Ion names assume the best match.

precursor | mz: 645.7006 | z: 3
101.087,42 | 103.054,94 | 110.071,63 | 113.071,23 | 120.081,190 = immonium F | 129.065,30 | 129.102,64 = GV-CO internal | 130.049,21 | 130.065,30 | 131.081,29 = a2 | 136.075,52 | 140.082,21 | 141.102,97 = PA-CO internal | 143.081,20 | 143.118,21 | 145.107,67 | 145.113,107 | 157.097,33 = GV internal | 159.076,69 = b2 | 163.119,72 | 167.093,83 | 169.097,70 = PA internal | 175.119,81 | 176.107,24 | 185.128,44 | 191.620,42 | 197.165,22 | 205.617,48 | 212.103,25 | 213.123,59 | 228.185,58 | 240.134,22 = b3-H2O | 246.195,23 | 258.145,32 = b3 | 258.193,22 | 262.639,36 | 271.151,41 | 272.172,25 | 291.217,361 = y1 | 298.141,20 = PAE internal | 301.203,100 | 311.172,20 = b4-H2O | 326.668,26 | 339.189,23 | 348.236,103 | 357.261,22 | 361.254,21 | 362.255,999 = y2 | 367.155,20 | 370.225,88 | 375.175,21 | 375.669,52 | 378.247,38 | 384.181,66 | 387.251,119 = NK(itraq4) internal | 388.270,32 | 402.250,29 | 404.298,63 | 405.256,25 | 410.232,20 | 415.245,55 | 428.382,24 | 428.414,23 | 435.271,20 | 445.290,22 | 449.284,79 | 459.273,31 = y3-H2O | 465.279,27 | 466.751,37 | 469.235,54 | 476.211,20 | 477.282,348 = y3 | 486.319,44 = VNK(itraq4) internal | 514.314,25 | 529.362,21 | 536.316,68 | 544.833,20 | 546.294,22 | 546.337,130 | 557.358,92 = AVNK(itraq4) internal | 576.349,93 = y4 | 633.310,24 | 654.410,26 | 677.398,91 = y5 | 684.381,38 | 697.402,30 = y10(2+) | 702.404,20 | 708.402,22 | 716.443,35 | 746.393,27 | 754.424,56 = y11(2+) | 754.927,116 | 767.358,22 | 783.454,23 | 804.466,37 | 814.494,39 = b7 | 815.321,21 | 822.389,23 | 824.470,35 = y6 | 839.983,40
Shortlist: {"TGVAVNK(itraq4)PAEFTVDAK(itraq4)": 0.99}
Mods: an iTRAQ 4-plex tag on K7 and an iTRAQ 4-plex tag on K16; Theoretical neutral mass: 1934.0717 Da; Matched intensity: 49%; Protein match: Filamin-A (FLNA, P21333); Position in protein: 685-700; Taxon: Homo sapiens; Observed mass: 1934.080 Da; Order not shown by the fragments: T1-G2, A4-V5, P8-E10

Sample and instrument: The origin of the sample is Homo sapiens. Conditions of this sample: material: brain vessel tissue; groups in itraq mix: control and three intracranial aneurysm subgroups (pooled). Proteins were digested with trypsin. MS/MS on LTQ Orbitrap, fragmentation by HCD.